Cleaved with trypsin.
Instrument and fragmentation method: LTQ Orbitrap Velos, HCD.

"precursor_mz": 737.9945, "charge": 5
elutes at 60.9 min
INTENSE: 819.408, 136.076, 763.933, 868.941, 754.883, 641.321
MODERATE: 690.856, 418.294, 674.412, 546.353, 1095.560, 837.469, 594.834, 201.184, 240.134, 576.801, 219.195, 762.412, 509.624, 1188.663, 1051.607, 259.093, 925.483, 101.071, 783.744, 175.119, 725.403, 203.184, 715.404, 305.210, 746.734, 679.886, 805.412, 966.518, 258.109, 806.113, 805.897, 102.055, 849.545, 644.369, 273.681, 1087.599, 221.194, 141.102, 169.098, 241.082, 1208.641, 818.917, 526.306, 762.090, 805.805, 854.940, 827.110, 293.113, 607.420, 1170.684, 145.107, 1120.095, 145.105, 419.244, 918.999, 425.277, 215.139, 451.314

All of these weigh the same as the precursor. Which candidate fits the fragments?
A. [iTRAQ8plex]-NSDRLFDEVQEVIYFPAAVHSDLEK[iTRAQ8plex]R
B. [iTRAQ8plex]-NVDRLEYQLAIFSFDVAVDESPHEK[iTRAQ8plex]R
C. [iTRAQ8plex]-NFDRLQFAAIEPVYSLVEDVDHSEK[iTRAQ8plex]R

Choice A ([iTRAQ8plex]-NSDRLFDEVQEVIYFPAAVHSDLEK[iTRAQ8plex]R). Compare the matched b and y ions: 22 for A, 4 for B and 5 for C.

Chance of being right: 0.99
Peak identities: 819.408 -> b11++; 136.076 -> immonium Y; 763.933 -> y11++; 868.941 -> b12++; 754.883 -> b10++; 641.321 -> b8++; 690.856 -> b9++; 837.469 -> y12++; 594.834 -> y7++; 240.134 -> internal-PAA; 576.801 -> b7++; 509.624 -> y11+++; 1188.663 -> y7; 1051.607 -> y6; 925.483 -> b13++; 101.071 -> immonium Q; 175.119 -> y1; 715.404 -> y10++; 305.210 -> cleaved tag; 679.886 -> y9++; 258.109 -> internal-QE; 102.055 -> immonium E; 849.545 -> y4; 644.369 -> y8++; 141.102 -> internal-PA-CO; 169.098 -> internal-PA; 526.306 -> y6++; 607.420 -> y2; 918.999 -> y13++; 425.277 -> y4++